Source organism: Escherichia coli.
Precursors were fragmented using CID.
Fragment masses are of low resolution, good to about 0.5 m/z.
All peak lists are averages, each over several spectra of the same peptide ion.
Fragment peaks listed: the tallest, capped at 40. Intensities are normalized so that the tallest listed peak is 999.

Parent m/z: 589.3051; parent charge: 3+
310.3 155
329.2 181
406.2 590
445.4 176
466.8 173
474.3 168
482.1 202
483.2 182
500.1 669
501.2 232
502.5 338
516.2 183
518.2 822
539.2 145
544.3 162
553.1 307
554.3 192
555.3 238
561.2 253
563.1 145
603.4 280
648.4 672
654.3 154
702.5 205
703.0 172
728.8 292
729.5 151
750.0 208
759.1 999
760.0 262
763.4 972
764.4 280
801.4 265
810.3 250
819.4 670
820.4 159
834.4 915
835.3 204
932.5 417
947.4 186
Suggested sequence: FDGVLASELADPQLYK (confidence 99%)
Chemical formula: C81H124N18O26
Theoretical neutral mass: 1764.8934 Da
Explained intensity: 46%
Species: Escherichia coli
Peaks accounted for:
y2	310.3
y5	648.4
y6	763.4
y7	834.4
y8	947.4
y8²⁺	474.3
b6	603.4
b8	819.4
b9	932.5
b9²⁺	466.8
b10²⁺	502.5
b14²⁺	728.8
b15²⁺ or y15²⁺	810.3
y6 isotope	764.4
b8 isotope	820.4
y7 isotope	835.3